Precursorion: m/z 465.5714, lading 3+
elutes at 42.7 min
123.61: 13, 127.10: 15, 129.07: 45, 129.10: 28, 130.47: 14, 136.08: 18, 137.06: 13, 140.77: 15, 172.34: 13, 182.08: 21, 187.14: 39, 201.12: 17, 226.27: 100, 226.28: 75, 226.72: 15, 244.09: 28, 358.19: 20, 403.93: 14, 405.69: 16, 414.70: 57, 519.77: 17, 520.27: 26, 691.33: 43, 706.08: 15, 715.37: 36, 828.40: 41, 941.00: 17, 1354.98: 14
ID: GADLPIHGDGTSVR (strong, 90%)
Molecular formula: C58H95N19O21; Mass error: -1.9 ppm; Explained intensity: 31%; Source protein: NAD(P)-binding domain-containing protein (CHLRE_02g083800v5, A0A2K3E0N9); Organism: Chlamydomonas reinhardtii; Measured neutral mass: 1393.692 Da; Residues whose order the peaks leave open: G1-A2, P5-I6, G8-R14
Assigned peaks: b2 129.07; b3 244.09; y8-H2O++ 405.69; y8++ 414.70; y10++ 519.77; y7 691.33; y8 828.40

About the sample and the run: Species in the dataset: Synechocystis sp. PCC 6803 and Chlamydomonas reinhardtii. Sample details: extract: co-immunoprecipitation eluate, in-gel trypsin digest. Protease used: trypsin. The spectra were recorded with HCD fragmentation.